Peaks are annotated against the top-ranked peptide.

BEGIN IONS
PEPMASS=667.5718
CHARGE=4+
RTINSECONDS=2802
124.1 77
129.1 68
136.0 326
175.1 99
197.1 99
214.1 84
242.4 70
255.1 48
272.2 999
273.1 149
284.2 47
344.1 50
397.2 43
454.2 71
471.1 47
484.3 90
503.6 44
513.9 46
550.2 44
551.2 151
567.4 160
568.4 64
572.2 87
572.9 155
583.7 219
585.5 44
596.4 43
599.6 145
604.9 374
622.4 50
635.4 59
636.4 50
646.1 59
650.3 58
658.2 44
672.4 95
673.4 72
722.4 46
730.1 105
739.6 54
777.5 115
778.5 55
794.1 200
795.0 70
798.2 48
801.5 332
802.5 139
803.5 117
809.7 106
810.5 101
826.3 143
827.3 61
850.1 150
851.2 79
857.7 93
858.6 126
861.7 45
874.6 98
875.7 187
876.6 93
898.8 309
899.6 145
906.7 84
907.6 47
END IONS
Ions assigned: 136.0 Y immonium; 175.1 y1; 214.1 a2; 272.2 y2; 397.2 b4-NH3; 454.2 b5-NH3; 471.1 b5; 484.3 y4; 550.2 b6-H2O; 551.2 b6-NH3; 567.4 y5-H2O; 585.5 y5; 672.4 y6; 730.1 b15-H2O^2; 794.1 b16-H2O^2; 801.5 y7; 802.5 y7 iso1; 809.7 y23^3; 875.7 b17-H2O^2
What it could be:
1. QLDGGPADESGPRPVQYVESTPDPR (99%)
Calculated monoisotopic mass: 2666.2572 Da; Share of listed intensity explained: 44%; Bonds covered: 8 of 24; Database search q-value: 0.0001; Protein: MAPK regulated corepressor interacting protein 2 (Mcrip2, Q9CQB2); Location: 111-135; Precursor neutral mass: 2666.258 Da; Residues whose order the peaks leave open: Q1-L2, D3-G5, P6-V18, P22-D23

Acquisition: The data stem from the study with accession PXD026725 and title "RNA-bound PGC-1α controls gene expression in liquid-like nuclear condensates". The material is from Mus musculus. Protein cleavage by trypsin. Expect fragment mass errors of up to 0.5 m/z.